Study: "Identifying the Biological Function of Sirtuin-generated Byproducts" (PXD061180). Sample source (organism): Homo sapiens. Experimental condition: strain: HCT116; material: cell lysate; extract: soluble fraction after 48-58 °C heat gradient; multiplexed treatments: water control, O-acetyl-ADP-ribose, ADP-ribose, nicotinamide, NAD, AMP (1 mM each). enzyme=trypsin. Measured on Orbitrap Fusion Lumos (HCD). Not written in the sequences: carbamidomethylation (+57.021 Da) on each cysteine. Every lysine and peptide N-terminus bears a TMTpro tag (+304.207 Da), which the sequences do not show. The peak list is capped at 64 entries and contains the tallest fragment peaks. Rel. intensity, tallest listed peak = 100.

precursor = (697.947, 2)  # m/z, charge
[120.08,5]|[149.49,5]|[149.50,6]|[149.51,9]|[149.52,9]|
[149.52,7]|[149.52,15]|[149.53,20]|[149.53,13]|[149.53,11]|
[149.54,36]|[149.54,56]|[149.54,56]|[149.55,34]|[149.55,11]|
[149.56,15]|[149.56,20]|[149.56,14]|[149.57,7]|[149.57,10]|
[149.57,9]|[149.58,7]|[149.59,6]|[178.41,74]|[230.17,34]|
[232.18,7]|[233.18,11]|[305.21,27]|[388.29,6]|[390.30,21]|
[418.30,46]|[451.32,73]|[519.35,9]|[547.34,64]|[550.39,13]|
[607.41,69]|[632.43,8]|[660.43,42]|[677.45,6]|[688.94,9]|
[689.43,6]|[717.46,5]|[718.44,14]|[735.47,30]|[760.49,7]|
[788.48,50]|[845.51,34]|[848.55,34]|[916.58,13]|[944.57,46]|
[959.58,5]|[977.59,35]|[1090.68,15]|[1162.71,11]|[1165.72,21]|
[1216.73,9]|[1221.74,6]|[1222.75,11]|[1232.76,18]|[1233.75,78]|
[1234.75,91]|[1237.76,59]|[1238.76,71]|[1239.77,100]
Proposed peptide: LELQGVK
Chance of being right: 0.99
Other candidates: n/a
Modifications: only the fixed ones
Molecular formula: C51[13C]14H113N11[15N]4O17
Calculated mass: 1393.8790 Da
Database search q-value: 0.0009
Taxon: Homo sapiens
Observed mass: 1393.879 Da
Order not fixed by the main ion series: none
Annotation: 451.32 -> y1, 550.39 -> y2, 607.41 -> y3, 735.47 -> y4, 848.55 -> y5, 977.59 -> y6, 418.30 -> b1, 547.34 -> b2, 660.43 -> b3, 788.48 -> b4, 845.51 -> b5, 944.57 -> b6, 717.46 -> y4-H2O, 718.44 -> y4-NH3, 959.58 -> y6-H2O, 390.30 -> a1, 519.35 -> a2, 632.43 -> a3, 760.49 -> a4, 916.58 -> a6, 688.94 -> p-H2O^2, 689.43 -> p-NH3^2, 305.21 -> cleaved tag